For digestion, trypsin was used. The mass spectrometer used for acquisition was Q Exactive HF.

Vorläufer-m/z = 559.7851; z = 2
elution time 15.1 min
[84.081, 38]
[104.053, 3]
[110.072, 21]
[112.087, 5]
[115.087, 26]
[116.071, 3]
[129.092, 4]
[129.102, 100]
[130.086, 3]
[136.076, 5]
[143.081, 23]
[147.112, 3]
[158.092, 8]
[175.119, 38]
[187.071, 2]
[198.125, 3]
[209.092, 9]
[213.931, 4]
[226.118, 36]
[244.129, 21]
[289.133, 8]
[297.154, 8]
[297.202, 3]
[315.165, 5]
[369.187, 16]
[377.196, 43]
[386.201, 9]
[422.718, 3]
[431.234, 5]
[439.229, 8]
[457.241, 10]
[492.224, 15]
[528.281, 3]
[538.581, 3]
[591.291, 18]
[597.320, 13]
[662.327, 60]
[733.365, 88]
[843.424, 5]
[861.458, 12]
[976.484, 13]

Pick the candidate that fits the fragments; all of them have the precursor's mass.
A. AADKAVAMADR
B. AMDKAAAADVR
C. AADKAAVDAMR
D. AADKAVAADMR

Chosen: C (AADKAAVDAMR).

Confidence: 99%
Ions assigned: 175.119 y1+, 377.196 y3+, 492.224 y4+, 591.291 y5+, 662.327 y6+, 733.365 y7+, 861.458 y8+, 431.234 y8++, 976.484 y9+, 143.081 b2+, 386.201 b4+, 457.241 b5+, 528.281 b6+, 158.092 y1-NH3+, 289.133 y2-NH3+, 422.718 y8-NH3++, 439.229 b5-H2O+, 115.087 a2+, 187.071 AD internal, 244.129 DK internal, 315.165 ADK internal, 84.081 immonium K-NH3, 104.053 immonium M, 112.087 immonium R-NH3